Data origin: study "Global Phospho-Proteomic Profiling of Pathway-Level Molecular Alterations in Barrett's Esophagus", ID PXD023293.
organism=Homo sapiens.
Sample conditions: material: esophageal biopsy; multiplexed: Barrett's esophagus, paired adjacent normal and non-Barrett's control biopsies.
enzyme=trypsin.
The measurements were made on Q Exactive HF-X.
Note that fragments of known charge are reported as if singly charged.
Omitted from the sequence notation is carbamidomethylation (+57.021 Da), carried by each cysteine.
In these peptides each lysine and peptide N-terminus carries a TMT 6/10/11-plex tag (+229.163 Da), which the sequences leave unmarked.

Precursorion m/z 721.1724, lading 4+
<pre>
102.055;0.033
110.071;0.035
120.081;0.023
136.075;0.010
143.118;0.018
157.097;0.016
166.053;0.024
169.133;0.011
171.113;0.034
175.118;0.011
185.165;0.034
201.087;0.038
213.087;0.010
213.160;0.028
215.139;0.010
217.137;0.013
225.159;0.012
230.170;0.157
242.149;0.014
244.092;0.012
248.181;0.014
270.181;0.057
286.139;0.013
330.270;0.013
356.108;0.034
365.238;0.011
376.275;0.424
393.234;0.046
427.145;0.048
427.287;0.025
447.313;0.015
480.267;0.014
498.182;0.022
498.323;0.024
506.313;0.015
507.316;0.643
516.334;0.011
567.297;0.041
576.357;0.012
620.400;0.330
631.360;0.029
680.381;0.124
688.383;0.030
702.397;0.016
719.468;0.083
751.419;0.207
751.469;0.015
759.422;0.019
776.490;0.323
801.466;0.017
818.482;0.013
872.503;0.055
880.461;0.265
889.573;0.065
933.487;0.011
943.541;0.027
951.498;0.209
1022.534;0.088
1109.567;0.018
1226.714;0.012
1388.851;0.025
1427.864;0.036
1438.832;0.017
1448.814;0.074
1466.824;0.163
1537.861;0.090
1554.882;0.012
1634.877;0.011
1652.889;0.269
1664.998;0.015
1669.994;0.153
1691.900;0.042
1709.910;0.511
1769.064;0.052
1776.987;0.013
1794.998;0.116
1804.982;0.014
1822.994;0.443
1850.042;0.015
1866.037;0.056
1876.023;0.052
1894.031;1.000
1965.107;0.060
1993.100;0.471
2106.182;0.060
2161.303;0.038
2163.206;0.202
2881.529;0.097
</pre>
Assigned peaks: 102.06 (imm E); 136.08 (imm Y); 143.12 (GL-CO internal); 157.10 (GV internal); 171.11 (GL internal); 185.17 (VI-CO internal); 201.09 (AE internal); 213.16 (VI internal); 230.17 (cleaved tag); 242.15 (GLA internal); 244.09 (ADG internal); 270.18 (VIG internal); 286.14 (DGL internal); 365.24 (a1); 376.28 (y1); 393.23 (b1); 480.27 (b2); 498.32 (ASK-H2O internal); 507.32 (y2); 516.33 (ASK internal); 567.30 (b3); 620.40 (y3); 631.36 (SKAD internal); 680.38 (b4); 719.47 (y4); 751.42 (b5); 776.49 (y5); 880.46 (b6); 889.57 (y6); 933.49 (b7-H2O); 951.50 (b7); 1022.53 (b8); 1109.57 (b9); 1438.83 (a10); 1448.81 (b10-H2O); 1466.82 (b10); 1537.86 (b11); 1634.88 (b12-H2O); 1652.89 (b12); 1691.90 (b13-H2O); 1709.91 (b13); 1795.00 (a14); 1804.98 (b14-H2O); 1822.99 (b14); 1866.04 (a15); 1876.02 (b15-H2O); 1894.03 (b15); 1965.11 (a16); 1993.10 (b16); 2106.18 (b17); 2163.21 (b18)
Proposed peptide: YSSLAEAASKADGLAVIGVLMK 99%
Calculated mass: 2880.6603 Da
Precursor error: +0.1 ppm
From protein: Carbonic anhydrase 1 (CA1, P00915)
Position in protein: 129-150
Observed mass: 2880.660 Da
Order not fixed by the main ion series: none